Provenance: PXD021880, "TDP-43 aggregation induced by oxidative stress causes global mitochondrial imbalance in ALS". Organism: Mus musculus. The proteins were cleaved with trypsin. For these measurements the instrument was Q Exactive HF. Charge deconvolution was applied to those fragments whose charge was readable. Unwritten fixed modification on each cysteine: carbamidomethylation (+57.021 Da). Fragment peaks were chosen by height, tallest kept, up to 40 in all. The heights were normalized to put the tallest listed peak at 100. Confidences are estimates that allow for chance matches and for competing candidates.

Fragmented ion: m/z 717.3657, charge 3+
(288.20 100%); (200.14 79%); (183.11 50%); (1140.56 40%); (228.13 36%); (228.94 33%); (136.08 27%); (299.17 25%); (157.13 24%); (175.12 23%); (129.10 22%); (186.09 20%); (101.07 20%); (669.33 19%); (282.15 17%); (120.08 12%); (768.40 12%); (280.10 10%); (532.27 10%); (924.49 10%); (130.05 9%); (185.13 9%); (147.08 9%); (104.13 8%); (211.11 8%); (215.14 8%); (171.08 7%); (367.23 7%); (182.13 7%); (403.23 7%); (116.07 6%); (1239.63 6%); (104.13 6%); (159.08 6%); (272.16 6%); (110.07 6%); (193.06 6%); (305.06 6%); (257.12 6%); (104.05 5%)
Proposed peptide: QVALENANAVSEGVVHEDLR
How sure: near certain
Theoretical neutral mass: 2149.0764 Da
Precursor error: -0.5 ppm
Intensity explained: 66%
Bond coverage: 11 of 19
Measured neutral mass: 2149.075 Da
Order not shown by the fragments: Q1-V2, L4-A9, S11-E12, G13-V14
Annotation:
(288.20 100%) y(2); (200.14 79%) a(2); (183.11 50%) none; (1140.56 40%) y(10); (228.13 36%) b(2); (228.94 33%) none; (136.08 27%) none; (299.17 25%) b(3); (157.13 24%) AL-CO internal; (175.12 23%) y(1); (129.10 22%) none; (186.09 20%) NA internal; (101.07 20%) a(1); (669.33 19%) y(5); (282.15 17%) b(3)-NH3; (120.08 12%) none; (768.40 12%) y(6); (280.10 10%) none; (532.27 10%) y(4); (924.49 10%) y(8); (130.05 9%) none; (185.13 9%) AL internal; (147.08 9%) none; (104.13 8%) none; (211.11 8%) b(2)-NH3; (215.14 8%) none; (171.08 7%) none; (367.23 7%) none; (182.13 7%) none; (403.23 7%) y(3); (116.07 6%) none; (1239.63 6%) y(11); (104.13 6%) none; (159.08 6%) none; (272.16 6%) none; (110.07 6%) Imm-H; (193.06 6%) none; (305.06 6%) none; (257.12 6%) ANA internal; (104.05 5%) none